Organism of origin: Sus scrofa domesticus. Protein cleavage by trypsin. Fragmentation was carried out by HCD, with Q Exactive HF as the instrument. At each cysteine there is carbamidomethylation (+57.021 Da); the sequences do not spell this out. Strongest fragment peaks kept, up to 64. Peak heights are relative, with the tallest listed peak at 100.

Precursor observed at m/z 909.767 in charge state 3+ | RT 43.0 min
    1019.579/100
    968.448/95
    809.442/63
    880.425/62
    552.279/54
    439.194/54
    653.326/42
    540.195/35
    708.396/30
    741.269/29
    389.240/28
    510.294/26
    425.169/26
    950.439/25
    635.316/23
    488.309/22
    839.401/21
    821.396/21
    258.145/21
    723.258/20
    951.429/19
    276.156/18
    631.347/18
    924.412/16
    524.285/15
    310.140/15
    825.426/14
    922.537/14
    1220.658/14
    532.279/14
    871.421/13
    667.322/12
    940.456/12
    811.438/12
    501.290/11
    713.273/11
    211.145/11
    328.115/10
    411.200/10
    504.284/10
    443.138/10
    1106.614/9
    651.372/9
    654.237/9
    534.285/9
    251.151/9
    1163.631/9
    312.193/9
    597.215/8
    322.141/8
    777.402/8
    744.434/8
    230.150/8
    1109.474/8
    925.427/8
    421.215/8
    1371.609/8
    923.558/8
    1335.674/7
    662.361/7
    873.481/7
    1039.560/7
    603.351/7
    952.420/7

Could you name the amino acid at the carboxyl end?
Lysine, i.e. K.

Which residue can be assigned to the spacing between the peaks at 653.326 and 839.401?
Gap 186.075: tryptophan (W), residue mass 186.079.

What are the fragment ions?
276.156	y2 +EK
389.240	y3 +I
488.309	y4 +V
651.372	y5 +Y
708.396	y6 +G
809.442	y7 +T
1019.579	y9 +PL
510.294	y9²⁺
1106.614	y10 +S
1163.631	y11 +G
1220.658	y12 +G
1335.674	y13 +D
880.425	y17²⁺
439.194	b4
552.279	b5 +L
653.326	b6 +T
839.401	b7 +W
968.448	b8 +E
258.145	y2-H2O
501.290	y9-H2O²⁺
871.421	y17-H2O²⁺
635.316	b6-H2O
821.396	b7-H2O
411.200	b7-H2O²⁺
950.439	b8-H2O
524.285	a5
940.456	a8
211.145	internal-PL
251.151	internal-HL
310.140	internal-PPD
312.193	internal-PLT
322.141	internal-TGY
328.115	internal-PDD
425.169	internal-PPDD
443.138	internal-PDDD
532.279	internal-PLTGY
540.195	internal-PPDDD
597.215	internal-PPDDDG
631.347	internal-PLTGYV

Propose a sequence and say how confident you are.
#1 DSVHLTWEPPDDDGGSPLTGYVIEK (0.99)

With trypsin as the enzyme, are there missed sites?
Count: 0.